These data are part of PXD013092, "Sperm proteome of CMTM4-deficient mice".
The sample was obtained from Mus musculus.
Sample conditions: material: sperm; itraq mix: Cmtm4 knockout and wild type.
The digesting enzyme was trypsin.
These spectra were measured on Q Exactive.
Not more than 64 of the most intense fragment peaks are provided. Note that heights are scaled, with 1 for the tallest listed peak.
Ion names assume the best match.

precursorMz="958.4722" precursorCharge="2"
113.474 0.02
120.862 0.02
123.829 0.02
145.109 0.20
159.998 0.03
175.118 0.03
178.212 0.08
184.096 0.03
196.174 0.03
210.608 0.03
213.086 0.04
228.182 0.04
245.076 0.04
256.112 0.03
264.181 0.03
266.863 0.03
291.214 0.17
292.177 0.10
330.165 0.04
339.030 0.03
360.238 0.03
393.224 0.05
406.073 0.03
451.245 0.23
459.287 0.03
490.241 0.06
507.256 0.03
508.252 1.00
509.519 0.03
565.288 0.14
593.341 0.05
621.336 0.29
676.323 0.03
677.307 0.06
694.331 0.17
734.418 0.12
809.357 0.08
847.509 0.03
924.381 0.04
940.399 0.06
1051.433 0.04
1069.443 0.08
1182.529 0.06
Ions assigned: 291.21 y1, 451.25 y2, 565.29 y3, 694.33 y4, 809.36 y5, 940.40 y6, 1069.44 y7, 1182.53 y8, 292.18 b1, 393.22 b2, 508.25 b3, 621.34 b4, 734.42 b5, 847.51 b6, 676.32 y4-H2O, 677.31 y4-NH3, 1051.43 y7-H2O, 490.24 b3-H2O, 264.18 a1, 593.34 a4, 245.08 DE internal, 330.17 TDL internal, 145.11 tag ion
Match: (+144.10)-FTDLLLEMDENC(+57.02)K(+144.10)
Estimated confidence: near certain, 99%
PTMs: an iTRAQ 4-plex tag on the N-terminus, carbamidomethylation on C12 and an iTRAQ 4-plex tag on K13 | Molecular formula: C77[13C]6H134N18[15N]2O27S2 | Theoretical neutral mass: 1914.9311 Da | Error: -0.6 ppm | Intensity explained: 83% | Protein: CUB and zona pellucida-like domain-containing protein 1 (Cuzd1, P70412) | Position in protein: 196-208